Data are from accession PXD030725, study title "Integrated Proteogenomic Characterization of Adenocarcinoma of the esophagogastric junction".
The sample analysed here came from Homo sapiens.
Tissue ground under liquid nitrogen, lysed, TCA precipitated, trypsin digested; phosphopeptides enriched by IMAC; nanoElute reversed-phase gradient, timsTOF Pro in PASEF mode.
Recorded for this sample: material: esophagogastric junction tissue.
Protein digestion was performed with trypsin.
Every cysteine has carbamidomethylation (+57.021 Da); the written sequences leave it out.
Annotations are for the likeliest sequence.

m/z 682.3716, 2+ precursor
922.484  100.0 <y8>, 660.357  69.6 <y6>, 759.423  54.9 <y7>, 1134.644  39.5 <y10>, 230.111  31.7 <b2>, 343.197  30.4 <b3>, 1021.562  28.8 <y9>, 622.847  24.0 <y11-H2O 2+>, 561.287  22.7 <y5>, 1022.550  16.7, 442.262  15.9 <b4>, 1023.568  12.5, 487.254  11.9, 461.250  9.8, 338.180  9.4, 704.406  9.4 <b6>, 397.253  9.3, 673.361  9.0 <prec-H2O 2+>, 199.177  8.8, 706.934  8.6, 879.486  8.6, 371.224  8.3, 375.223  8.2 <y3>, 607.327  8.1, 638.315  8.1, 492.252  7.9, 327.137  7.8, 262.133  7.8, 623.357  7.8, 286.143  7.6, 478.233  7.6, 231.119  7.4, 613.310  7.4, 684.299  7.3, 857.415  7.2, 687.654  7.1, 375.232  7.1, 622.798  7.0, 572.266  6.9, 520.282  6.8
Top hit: TQLVYVVADLDK
Posterior probability: 0.99
Elemental formula: C62H102N14O20 | Calculated monoisotopic mass: 1362.7395 Da | Share of listed intensity explained: 66% | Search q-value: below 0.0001 | Protein match: Conserved oligomeric Golgi complex subunit 2 (COG2, Q14746) | Position in protein: 511-522 | Species: Homo sapiens | Precursor neutral mass: 1362.729 Da